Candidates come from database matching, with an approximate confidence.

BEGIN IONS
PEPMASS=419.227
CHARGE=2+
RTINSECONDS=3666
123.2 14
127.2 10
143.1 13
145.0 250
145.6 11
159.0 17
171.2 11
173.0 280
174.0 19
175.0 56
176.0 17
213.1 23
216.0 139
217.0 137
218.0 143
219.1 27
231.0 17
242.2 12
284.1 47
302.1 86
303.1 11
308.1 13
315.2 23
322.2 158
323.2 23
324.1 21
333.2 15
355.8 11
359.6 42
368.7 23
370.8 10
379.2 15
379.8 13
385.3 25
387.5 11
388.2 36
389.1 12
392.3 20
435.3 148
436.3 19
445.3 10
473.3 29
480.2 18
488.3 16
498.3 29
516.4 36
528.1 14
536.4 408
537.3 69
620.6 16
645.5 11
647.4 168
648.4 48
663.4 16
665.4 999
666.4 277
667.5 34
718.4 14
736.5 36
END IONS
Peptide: TAETLFR (prob. 99%)
PTMs: none
Monoisotopic mass: 836.4392 Da
Explained intensity: 74%
Backbone bonds with an ion: 6 of 6
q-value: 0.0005
Measured neutral mass: 836.439 Da
Order not fixed by the main ion series: none
Assigned peaks:
a2 145.0
b2 173.0
y1 175.0
b3-H2O 284.1
b3 302.1
y2 322.2
y6(2+) 368.7
b4-H2O 385.3
y3 435.3
y3 iso1 436.3
b5-H2O 498.3
b5 516.4
y4 536.4
y4 iso1 537.3
y5-H2O 647.4
y5 665.4
y5 iso1 666.4
y6 736.5

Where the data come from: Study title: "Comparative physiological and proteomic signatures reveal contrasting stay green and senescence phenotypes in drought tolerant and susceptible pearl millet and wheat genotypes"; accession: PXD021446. The study covers Triticum aestivum and [Pennisetum] glaucum subsp. monodii. Comparative physiological and proteomic study of drought stress responses in drought-tolerant and susceptible genotypes of pearl millet (843-22B, ICTP8203) and wheat (White Fife, TRI 5630). Roots, leaves and seeds were collected from well-watered control and drought-stressed plants with four biological replicates per condition to define stay-green and senescence proteome signatures. Conditions of this sample: extract: total protein, SDS-PAGE pre-fractionated, in-gel tryptic digest. Protease for the digest: trypsin. Which instrument and fragmentation? LTQ Orbitrap Elite and CID. The fragment scans are low resolution (about ±0.5 m/z).